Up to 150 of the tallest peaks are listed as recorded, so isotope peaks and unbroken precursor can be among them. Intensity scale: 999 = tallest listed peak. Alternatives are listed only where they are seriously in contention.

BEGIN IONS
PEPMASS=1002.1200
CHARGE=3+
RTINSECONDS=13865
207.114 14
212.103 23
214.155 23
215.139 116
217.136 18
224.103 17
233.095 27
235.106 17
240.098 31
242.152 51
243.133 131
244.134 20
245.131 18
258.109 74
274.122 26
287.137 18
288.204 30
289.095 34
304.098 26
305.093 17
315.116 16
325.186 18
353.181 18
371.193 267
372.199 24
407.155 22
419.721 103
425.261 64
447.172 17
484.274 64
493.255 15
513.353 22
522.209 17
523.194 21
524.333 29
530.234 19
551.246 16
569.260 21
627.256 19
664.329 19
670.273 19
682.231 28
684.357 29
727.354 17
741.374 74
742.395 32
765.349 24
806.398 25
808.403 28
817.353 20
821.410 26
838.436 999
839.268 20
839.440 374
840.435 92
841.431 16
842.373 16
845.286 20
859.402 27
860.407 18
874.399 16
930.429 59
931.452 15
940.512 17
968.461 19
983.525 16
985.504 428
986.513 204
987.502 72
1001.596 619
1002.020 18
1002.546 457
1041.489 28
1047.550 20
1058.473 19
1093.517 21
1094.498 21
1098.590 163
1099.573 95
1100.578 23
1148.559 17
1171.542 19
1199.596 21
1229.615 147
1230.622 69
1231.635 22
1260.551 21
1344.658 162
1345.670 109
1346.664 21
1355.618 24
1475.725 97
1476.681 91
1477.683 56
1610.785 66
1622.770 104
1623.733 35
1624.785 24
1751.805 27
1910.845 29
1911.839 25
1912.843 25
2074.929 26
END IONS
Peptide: IEQLC[+57.0215]SGAAYC[+57.0215]QFMDMLFPGC[+57.0215]VHLR with an M+1 precursor [probable, 90%]
Chemical formula: C130H199N35O37S5 | Theoretical neutral mass: 3002.3370 Da | Bond coverage: 18 of 24 | Neutral mass: 3003.338 Da (M+1 peak) | Residues whose order the peaks leave open: I1-E2, C5-A8, C11-Q12, L24-R25
Annotation: 207.11 = internal AY-CO, 214.16 = internal QL-CO, 215.14 = a2, 217.14 = internal ML-CO, 235.11 = internal AY, 240.10 = internal EQ-H2O, 242.15 = internal QL, 243.13 = b2, 244.13 = b2 iso1, 245.13 = internal ML, 258.11 = internal EQ, 274.12 = internal LC[+57.0215], 287.14 = internal SGAA, 288.20 = y2, 289.10 = internal C[+57.0215]Q, 305.09 = internal C[+57.0215]SG, 353.18 = b3-H2O, 371.19 = b3, 372.20 = b3 iso1, 419.72 = y7 2+, 425.26 = y3, 484.27 = b4, 493.26 = y8 2+, 523.19 = internal AYC[+57.0215]Q, 524.33 = y4, 664.33 = y11-NH3 2+, 684.36 = y5, 741.37 = y6, 821.41 = y7-NH3, 838.44 = y7, 839.44 = y7 iso1, 842.37 = b8-NH3, 859.40 = b8, 860.41 = b8 iso1, 930.43 = b9, 968.46 = y8-NH3, 985.50 = y8, 986.51 = y8 iso1, 1093.52 = b10, 1098.59 = y9, 1171.54 = y20-H2O 2+, 1229.62 = y10, 1230.62 = y10 iso1, 1231.64 = y10 iso2, 1260.55 = y21 2+, 1344.66 = y11, 1345.67 = y11 iso1, 1346.66 = y11 iso2, 1475.73 = y12, 1622.77 = y13, 1910.85 = y15, 1911.84 = y15 iso1, 1912.84 = y15 iso2

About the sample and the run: Derived from Homo sapiens. Sample details: strain: OVISE; material: cultured cells; genotype: ARID1A mutant with tet-inducible wild-type ARID1A; treatment: doxycycline (ARID1A induction); dose: 1 µg/ml; time: 96 h; medium: RPMI 1640 with 10% fetal calf serum. Protein digestion was performed with trypsin. Note that fragmentation was by HCD.